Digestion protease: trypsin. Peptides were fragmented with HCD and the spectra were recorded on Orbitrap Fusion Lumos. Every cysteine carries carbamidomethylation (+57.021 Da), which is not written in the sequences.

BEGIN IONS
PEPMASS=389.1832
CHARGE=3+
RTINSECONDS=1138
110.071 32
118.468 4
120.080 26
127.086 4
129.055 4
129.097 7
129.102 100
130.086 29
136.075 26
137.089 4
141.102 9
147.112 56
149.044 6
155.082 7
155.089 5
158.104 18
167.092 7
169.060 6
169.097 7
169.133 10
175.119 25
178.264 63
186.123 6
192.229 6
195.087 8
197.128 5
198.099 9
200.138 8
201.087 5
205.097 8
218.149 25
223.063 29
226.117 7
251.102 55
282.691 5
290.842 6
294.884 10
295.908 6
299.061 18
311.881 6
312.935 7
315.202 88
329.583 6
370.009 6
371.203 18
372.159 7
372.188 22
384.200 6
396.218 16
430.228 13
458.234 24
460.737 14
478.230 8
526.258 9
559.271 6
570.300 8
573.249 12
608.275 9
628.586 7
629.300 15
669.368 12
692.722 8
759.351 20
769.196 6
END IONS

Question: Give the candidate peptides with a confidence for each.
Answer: DYKAEEDPAK
Estimated confidence: 0.99
Next best: -

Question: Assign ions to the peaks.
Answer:
ion	m/z
y(1)-H2O	129.102
y(1)-NH3	130.086
immonium Y	136.075
y(1)	147.112
y(3)^2+	158.104
y(2)-H2O	200.138
y(2)	218.149
a(2)	251.102
y(3)	315.202
y(4)	430.228
b(4)	478.230
y(5)	559.271
y(7)	759.351

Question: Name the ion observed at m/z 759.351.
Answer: The identity of the m/z 759.351 peak is y(7): the last 7 residues (AEEDPAK), charge 1+.